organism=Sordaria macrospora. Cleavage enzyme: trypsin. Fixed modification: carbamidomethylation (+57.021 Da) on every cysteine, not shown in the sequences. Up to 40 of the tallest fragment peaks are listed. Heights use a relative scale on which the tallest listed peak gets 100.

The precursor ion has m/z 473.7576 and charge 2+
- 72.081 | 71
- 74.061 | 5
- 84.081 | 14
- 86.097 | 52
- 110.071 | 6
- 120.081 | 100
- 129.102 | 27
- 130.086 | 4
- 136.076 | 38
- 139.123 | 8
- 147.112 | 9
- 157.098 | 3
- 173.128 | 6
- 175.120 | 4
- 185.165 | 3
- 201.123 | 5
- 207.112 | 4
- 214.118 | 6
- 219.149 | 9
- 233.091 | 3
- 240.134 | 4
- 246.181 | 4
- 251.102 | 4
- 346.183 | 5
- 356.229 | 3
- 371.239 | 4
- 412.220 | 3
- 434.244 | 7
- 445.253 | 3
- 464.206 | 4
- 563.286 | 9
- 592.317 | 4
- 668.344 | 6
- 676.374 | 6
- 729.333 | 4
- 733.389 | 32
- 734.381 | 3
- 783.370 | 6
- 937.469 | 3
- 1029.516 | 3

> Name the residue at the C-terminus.
K, that is, lysine.

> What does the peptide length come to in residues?
Length: 10 residues.

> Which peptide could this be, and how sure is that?
GGVGLEGMVK
Conf.: 0.99
Close rivals: none close

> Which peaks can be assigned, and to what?
72.081 is immonium V | 84.081 is immonium K-17 | 86.097 is immonium L/I | 129.102 is y1-18 | 130.086 is y1-17 | 147.112 is y1 | 157.098 is int GV | 214.118 is b3 | 246.181 is y2 | 434.244 is y4 | 563.286 is y5 | 676.374 is y6 | 733.389 is y7

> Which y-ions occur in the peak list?
y1, y2, y4, y5, y6 and y7.